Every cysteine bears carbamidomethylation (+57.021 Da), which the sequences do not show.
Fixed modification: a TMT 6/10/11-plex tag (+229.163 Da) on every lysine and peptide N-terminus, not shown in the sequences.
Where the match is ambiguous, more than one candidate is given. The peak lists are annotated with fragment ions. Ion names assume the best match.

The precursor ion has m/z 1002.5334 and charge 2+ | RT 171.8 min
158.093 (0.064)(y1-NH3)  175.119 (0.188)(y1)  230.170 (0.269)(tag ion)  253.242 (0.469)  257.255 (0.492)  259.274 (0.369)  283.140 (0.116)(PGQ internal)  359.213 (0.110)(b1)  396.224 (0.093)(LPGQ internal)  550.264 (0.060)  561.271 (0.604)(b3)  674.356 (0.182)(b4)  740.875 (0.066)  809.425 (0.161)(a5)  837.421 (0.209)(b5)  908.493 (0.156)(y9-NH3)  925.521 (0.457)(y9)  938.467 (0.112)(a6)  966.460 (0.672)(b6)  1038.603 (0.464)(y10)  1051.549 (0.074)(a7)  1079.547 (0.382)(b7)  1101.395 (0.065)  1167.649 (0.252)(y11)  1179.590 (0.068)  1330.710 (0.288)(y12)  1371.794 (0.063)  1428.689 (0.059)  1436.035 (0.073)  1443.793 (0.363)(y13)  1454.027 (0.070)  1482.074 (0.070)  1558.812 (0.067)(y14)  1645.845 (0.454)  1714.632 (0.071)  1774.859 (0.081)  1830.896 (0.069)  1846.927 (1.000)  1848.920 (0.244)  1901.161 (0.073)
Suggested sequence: ESDLYELPGQLGNALR (almost certain)
Elemental formula: C85[13C]4H143N22[15N]O29; Mass error: -0.2 ppm; Explained intensity: 57%; Bond coverage: 8 of 15; Source protein: Collagen, type VI, alpha (MGAL_10B022863, A0A8B6H779); Protein positions: 5085-5100; Neutral mass: 2003.052 Da; Order not shown by the fragments: P8-L15

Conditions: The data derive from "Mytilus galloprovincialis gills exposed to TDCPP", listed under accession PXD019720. Sampled organism(s): Mytilus galloprovincialis. Sample details: run type: fraction series; material: gills; mixed conditions: control, solvent control (acetone) and TDCPP 10 µg/L at 7 and 28 days; extract: high pH reversed-phase peptide fraction; fraction: fraction 4. Digestion of the proteins employed trypsin. The data come from LTQ Orbitrap Elite.